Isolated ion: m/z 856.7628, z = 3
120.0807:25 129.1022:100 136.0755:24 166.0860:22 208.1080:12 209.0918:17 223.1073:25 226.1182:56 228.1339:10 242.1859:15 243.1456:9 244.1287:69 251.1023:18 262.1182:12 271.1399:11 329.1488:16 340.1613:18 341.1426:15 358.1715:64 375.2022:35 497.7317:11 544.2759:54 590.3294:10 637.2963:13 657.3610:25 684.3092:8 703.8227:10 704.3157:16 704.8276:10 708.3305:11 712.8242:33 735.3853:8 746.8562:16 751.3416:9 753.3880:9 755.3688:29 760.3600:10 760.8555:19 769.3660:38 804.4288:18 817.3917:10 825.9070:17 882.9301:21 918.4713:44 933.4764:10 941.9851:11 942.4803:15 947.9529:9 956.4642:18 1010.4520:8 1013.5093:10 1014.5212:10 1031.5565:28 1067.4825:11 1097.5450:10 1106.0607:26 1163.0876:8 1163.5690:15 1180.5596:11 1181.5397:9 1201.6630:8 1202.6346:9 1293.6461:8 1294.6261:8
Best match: DKNPVTSHDASTNGLINFLKSYF 99%
PTMs: none | Intensity explained: 71% | Bond coverage: 12 of 22 | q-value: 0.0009
Fragment annotation:
* 166.0860 = y1
* 329.1488 = y2
* 544.2759 = y4
* 657.3610 = y5
* 804.4288 = y6
* 918.4713 = y7
* 1031.5565 = y8
* 1201.6630 = y10
* 1106.0607 = y20^2+
* 1163.0876 = y21^2+
* 244.1287 = b2
* 358.1715 = b3
* 497.7317 = b9^2+
* 684.3092 = b13^2+
* 712.8242 = b14^2+
* 769.3660 = b15^2+
* 825.9070 = b16^2+
* 882.9301 = b17^2+
* 956.4642 = b18^2+
* 1014.5212 = y8-NH3
* 1097.5450 = y20-NH3^2+
* 226.1182 = b2-H2O
* 340.1613 = b3-H2O
* 341.1426 = b3-NH3
* 703.8227 = b14-H2O^2+
* 704.3157 = b14-NH3^2+
* 760.3600 = b15-H2O^2+
* 760.8555 = b15-NH3^2+
* 817.3917 = b16-NH3^2+
* 947.9529 = b18-NH3^2+
* 223.1073 = int SY-CO
* 228.1339 = int IN
* 242.1859 = int LK
* 243.1456 = int KN
* 251.1023 = int SY
* 262.1182 = int NF
* 375.2022 = int INF
* 637.2963 = int PVTSHD
* 120.0807 = imm F
* 136.0755 = imm Y

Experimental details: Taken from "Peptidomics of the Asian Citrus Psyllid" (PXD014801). The sample derives from Diaphorina citri. The study develops methods to extract endogenous peptides from the Asian citrus psyllid, the insect vector of the bacteria causing Huanglongbing, and describes its native peptidome with a focus on candidate neuropeptides. Phenol, chloroform/methanol and TCA/acetone extraction methods were compared. No protease was used to prepare these peptides. What were the spectra measured on? Orbitrap Fusion Lumos.